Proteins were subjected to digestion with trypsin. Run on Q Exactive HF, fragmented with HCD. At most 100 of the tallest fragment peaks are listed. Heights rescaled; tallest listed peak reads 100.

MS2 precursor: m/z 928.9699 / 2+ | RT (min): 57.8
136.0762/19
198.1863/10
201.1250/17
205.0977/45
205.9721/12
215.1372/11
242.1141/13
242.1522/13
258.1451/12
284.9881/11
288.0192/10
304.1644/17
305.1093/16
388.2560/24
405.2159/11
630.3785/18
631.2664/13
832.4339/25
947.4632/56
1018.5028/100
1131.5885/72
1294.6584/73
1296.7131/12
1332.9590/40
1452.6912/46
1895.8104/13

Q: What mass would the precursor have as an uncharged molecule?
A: It is 1855.925 Da, since (m/z − 1.00728) × 2 gives that value.

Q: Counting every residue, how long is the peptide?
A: Length: 17 residues.

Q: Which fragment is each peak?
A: y3 388.2560, y5 630.3785, y7 832.4339, y8 947.4632, y9 1018.5028, y10 1131.5885, y11 1294.6584, b2 205.0977, b3 304.1644, b4 405.2159, internal VT 201.1250, internal GVT 258.1451, imm(Y) 136.0762

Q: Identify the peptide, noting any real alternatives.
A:
* FGVTSAYLADSDELQIK [almost certain]